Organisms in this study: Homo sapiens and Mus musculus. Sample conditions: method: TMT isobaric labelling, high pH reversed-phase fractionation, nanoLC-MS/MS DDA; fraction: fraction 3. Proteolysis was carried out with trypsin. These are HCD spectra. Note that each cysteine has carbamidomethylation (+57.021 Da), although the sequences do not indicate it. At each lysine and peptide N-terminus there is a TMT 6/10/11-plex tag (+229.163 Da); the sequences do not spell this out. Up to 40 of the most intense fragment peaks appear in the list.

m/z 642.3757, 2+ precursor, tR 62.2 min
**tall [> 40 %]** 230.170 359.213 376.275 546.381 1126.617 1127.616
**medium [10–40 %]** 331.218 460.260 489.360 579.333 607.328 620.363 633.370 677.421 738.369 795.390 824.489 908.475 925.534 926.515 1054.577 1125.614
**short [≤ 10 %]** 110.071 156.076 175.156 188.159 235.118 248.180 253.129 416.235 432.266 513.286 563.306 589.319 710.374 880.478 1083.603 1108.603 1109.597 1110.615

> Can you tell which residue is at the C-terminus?
K = lysine.

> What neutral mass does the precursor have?
The calculation (m/z − 1.00728) × 2 returns 1282.737 Da.

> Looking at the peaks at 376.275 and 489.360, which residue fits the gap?
That is a gap of 113.085, so it matches leucine or isoleucine (L/I) (residue mass 113.084).

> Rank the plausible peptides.
* ETFMGLK, probability 0.99

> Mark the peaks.
230.170 → intact tag
331.218 → a_1
359.213 → b_1
376.275 → y_1
432.266 → a_2
460.260 → b_2
489.360 → y_2
546.381 → y_3
579.333 → a_3
589.319 → b_3-H2O
607.328 → b_3
633.370 → parent-H2O 2+
677.421 → y_4
710.374 → a_4
738.369 → b_4
795.390 → b_5
824.489 → y_5
880.478 → a_6
908.475 → b_6
925.534 → y_6

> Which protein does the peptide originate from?
Caspase-3 (Casp3, P70677, Mus musculus), residues 76 to 82.

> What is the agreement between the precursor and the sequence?
From the calculated m/z, 642.3753, an error of +0.6 ppm follows.

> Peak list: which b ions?
b1, b2, b3, b4, b5 and b6.